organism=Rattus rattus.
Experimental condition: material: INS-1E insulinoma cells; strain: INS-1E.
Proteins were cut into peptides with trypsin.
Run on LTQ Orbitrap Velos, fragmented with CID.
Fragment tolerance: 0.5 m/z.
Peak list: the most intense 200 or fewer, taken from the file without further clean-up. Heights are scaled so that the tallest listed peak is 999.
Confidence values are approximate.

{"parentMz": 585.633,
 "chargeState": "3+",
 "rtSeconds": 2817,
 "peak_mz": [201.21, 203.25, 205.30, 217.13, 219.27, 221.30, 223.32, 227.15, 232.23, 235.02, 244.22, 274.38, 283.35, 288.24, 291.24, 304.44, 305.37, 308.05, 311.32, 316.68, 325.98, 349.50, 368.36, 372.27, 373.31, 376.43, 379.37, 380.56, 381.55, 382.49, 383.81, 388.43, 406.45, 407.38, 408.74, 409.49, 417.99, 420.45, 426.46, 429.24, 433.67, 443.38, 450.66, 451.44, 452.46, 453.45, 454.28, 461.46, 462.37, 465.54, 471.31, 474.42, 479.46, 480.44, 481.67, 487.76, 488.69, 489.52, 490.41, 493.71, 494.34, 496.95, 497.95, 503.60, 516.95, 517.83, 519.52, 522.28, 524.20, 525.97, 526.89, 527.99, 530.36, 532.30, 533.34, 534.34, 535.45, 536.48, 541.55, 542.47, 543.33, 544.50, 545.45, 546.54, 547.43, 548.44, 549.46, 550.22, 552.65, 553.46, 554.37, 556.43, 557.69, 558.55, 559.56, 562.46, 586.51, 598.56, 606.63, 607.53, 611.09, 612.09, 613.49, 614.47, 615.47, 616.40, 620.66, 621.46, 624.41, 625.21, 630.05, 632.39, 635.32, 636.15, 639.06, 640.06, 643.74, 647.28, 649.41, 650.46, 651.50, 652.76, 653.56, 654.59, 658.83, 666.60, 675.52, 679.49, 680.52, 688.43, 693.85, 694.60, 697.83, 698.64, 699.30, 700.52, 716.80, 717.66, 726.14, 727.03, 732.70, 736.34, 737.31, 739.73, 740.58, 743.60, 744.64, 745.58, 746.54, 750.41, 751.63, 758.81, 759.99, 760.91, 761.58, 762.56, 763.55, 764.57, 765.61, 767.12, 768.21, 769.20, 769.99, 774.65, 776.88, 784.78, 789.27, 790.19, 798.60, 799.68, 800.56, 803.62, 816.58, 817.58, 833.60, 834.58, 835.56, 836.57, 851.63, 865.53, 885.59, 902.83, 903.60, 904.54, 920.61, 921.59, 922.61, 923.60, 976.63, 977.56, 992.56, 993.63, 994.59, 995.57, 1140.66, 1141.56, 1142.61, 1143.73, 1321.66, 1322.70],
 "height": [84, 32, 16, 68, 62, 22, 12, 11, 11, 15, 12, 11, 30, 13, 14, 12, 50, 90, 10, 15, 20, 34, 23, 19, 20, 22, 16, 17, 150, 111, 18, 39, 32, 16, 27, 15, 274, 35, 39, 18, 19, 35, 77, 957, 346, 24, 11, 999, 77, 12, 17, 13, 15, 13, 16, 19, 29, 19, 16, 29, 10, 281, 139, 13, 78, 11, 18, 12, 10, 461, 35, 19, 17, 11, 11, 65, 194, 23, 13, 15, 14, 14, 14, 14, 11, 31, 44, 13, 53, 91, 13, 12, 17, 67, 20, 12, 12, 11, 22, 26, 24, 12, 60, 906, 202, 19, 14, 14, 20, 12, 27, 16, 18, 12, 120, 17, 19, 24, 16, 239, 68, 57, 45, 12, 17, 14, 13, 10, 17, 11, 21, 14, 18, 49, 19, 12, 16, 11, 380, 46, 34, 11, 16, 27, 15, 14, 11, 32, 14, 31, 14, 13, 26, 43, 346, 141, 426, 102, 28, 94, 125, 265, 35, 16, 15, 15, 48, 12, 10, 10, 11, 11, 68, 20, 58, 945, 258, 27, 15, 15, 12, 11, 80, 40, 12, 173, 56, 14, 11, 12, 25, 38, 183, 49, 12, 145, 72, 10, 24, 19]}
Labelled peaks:
- y2++, 308.05
- y3++, 381.55
- b1, 406.45
- b5++, 417.99
- y1, 451.44
- y1 iso1, 452.46
- y4++, 461.46
- y5++, 496.95
- b2, 535.45
- b2 iso1, 536.48
- y6++, 553.46
- y7++, 611.09
- y2, 614.47
- y2 iso1, 615.47
- b3, 650.46
- b3 iso1, 651.50
- y3, 761.58
- y3 iso1, 762.56
- b4, 763.55
- b4 iso1, 764.57
- b5-H2O, 816.58
- b5-H2O iso1, 817.58
- b5, 834.58
- b5 iso1, 835.56
- y4, 921.59
- y4 iso1, 922.61
- y5, 992.56
- b6, 994.59
- b6 iso1, 995.57
- b7, 1141.56
- b7 iso1, 1142.61
Rank 1: (itraq8)-TEDLAC(cam)M(ox)YK(itraq8) [0.99]
Calculated mass: 1753.8840 Da
Matched intensity: 59%
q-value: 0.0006
Precursor neutral mass: 1753.877 Da
Order taken from the database: none